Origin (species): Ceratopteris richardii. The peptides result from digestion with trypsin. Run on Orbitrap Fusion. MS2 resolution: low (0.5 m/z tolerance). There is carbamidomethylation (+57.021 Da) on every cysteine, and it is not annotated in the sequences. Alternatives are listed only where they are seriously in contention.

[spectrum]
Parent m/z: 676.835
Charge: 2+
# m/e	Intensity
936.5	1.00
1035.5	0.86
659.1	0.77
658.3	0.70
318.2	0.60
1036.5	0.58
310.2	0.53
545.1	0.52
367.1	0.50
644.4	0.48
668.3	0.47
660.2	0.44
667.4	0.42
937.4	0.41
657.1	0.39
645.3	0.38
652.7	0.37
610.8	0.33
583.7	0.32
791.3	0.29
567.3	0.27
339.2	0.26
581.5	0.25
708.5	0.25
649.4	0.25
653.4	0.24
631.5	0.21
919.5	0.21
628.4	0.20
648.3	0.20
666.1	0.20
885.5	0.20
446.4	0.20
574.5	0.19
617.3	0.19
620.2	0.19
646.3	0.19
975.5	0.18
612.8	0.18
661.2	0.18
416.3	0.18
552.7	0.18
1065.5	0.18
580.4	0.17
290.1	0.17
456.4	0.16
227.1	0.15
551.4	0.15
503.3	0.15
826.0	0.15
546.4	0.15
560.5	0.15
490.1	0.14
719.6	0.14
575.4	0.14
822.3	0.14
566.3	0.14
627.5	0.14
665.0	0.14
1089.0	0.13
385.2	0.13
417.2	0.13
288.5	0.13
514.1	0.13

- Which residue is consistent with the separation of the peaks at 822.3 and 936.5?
  The step is 114.2; asparagine (N) has residue mass 114.0 and matches it.

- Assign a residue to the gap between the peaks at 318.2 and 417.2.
  The two peaks differ by 99.0; this matches valine (V), residue mass 99.1.

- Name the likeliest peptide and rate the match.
  M(ox)GIVNNYEQIR
Chance of being right: 99%

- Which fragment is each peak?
  290.1 (a(3)) | 318.2 (b(3)) | 416.3 (y(3)) | 417.2 (b(4)) | 503.3 (a(5)) | 617.3 (a(6)) | 628.4 (b(6)-NH3) | 708.5 (y(5)) | 791.3 (b(7)-NH3) | 822.3 (y(6)) | 919.5 (y(7)-NH3 or b(8)-H2O) | 936.5 (y(7)) | 1035.5 (y(8)) | 1036.5 (y(8) 13C) | 1065.5 (b(9))

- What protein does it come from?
  Ubiquitin-like modifier-activating enzyme 5 (KP509_39G030100, A0A8T2Q045), residues 73 to 83.

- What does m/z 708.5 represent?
  That peak, m/z 708.5, is y(5): the last 5 residues (YEQIR), charge 1+.